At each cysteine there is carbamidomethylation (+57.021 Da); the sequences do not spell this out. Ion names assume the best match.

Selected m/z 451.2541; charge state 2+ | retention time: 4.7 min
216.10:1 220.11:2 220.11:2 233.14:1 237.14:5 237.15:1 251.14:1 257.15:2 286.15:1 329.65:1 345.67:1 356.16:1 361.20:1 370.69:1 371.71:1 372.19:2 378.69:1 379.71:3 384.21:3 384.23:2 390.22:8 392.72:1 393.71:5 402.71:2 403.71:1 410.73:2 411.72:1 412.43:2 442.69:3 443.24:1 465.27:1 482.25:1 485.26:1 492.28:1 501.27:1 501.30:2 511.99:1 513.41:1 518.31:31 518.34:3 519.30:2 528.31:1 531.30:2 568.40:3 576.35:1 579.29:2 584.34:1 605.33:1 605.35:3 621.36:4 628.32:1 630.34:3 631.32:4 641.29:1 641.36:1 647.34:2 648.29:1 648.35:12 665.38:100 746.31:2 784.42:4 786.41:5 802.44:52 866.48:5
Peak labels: 390.22 [y3 +NTR]; 518.31 [y4 +K]; 665.38 [y5 +F]; 802.44 [y6 +H]; 237.14 [b2 +VH]; 384.21 [b3 +F]; 648.35 [y5-NH3]; 392.72 [y6-H2O^2+]; 216.10 [int(NT)]
Potential peptides: {"VHFKNTR": "95%"}
Modified residues: none
Molecular formula: C40H64N14O10
Bonds covered: 4 of 6
Observed mass: 900.494 Da
Residues whose order the peaks leave open: N5-R7

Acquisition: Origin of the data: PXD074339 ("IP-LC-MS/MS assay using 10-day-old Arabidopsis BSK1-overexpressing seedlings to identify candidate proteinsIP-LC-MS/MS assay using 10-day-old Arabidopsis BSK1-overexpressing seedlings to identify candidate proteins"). The sample was sourced from Arabidopsis thaliana. Sample conditions: material: seedlings; time: 10 days; extract: anti-GFP immunoprecipitation. Enzymatic digestion was performed using trypsin. Acquisition details: instrument timsTOF Pro, fragmentation CID.